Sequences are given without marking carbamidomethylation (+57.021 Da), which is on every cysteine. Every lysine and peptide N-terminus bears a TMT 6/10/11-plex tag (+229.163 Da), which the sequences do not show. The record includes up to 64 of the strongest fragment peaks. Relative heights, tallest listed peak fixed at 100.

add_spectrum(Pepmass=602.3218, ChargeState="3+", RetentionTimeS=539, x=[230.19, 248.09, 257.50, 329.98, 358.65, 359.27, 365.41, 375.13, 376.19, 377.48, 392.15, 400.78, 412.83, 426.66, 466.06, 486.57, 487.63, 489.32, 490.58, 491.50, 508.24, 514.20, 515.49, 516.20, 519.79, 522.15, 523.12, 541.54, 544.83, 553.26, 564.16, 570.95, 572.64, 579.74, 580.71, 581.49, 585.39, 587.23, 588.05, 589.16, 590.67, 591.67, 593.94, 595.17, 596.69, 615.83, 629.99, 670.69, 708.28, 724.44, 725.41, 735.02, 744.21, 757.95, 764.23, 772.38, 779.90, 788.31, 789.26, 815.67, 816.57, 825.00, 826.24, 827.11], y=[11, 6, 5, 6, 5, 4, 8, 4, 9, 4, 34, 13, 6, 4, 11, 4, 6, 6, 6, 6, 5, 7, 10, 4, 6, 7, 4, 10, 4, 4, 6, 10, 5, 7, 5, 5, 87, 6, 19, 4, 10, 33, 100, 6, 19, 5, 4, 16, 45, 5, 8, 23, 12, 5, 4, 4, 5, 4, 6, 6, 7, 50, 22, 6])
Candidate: QRPAAVQTEEQYR
Estimated probability: 0.95
Mods: only the fixed ones; Error: +0.3 ppm; Intensity explained: 7%; Cleavages seen: 3 of 12; Protein: Tyrosine-protein phosphatase non-receptor type 18 (PTPN18, Q99952); Residues: 270-282; Taxon: Homo sapiens; Precursor neutral mass: 1803.944 Da; Stretches of unproven order: Q1-R2, P3-T8, Q11-R13
Marked peaks: b10++ (670.69) | y3 (466.06) | b8++ (541.54) | b11-H2O++ or a5 (725.41) | b2 (514.20)

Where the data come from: The sample was obtained from Homo sapiens. Experimental condition: material: cells (streptavidin-enriched proximity-labeled proteins); genotype: doxycycline-inducible AT1R-APEX overexpression; extract: biotin-streptavidin enrichment; method: TMT multiplexed labeling, Orbitrap. Enzyme: trypsin. The peptide ions were fragmented by CID. The fragment scans are low resolution (about ±0.5 m/z).